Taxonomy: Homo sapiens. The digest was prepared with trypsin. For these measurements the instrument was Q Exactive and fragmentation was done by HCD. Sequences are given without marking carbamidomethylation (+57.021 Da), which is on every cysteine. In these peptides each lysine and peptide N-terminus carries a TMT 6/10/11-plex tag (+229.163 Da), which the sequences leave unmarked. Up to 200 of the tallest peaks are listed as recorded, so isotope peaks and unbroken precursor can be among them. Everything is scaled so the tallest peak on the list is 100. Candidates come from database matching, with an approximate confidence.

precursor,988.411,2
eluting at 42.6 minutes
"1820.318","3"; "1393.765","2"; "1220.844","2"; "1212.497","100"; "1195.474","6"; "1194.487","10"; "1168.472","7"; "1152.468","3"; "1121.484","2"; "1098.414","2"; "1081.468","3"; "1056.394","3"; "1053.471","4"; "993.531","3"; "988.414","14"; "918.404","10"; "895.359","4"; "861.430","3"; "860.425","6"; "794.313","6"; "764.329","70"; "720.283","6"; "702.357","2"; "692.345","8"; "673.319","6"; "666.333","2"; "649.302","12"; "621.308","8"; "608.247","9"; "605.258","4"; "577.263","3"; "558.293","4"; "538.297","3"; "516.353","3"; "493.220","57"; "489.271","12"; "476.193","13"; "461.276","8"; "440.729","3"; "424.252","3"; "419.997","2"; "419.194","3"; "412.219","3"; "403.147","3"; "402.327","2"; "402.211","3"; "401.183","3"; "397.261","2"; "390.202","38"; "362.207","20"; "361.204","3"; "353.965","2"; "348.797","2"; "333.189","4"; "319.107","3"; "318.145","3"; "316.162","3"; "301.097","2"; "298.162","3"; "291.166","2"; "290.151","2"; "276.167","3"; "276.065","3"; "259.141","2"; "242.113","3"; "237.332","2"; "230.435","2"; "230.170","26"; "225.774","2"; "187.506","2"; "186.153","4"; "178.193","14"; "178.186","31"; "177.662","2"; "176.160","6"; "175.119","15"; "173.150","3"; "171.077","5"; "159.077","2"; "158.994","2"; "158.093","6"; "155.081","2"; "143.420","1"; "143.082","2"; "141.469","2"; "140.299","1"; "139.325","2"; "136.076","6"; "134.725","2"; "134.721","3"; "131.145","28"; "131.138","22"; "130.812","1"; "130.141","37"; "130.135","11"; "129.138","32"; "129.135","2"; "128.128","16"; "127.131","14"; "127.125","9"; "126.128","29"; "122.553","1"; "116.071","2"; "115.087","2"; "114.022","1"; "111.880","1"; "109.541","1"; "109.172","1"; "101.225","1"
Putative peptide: CVCDPGYTGEDCGTR
ID confidence: firm
Molecular formula: C75[13C]4H123N22[15N]O30S3
Share of listed intensity explained: 77%
Bond coverage: 12 of 14
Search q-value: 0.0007
Organism: Homo sapiens
Neutral mass: 1974.807 Da
Residues the ladder does not order: P5-G6, G9-E10
What each peak is:
1212.497  y11
764.329  b4
493.220  y4
390.202  b1
130.141  tag reporter
129.138  tag reporter
126.128  tag reporter
131.145  tag reporter
230.170  intact tag
131.138  tag reporter
362.207  a1
128.128  tag reporter
175.119  y1
988.414  parent(2+)
127.131  tag reporter
476.193  y4-NH3
649.302  b3
489.271  b2
130.135  tag reporter
1194.487  y11-H2O
918.404  b6
127.125  tag reporter
608.247  y5
621.308  a3
461.276  a2
794.313  y7
1195.474  y11-NH3
158.093  y1-NH3
136.076  immonium Y
1053.471  a7
895.359  y8
333.189  y3
605.258  int. PGYTGE
318.145  int. PGY
319.107  int. CGT
1081.468  b7
316.162  y3-NH3
276.167  y2
276.065  int. CD
403.147  int. TGED
419.194  int. PGYT
259.141  y2-NH3
301.097  int. CGT-H2O
1098.414  y10-NH3
129.135  tag reporter
155.081  int. PG
159.077  int. TG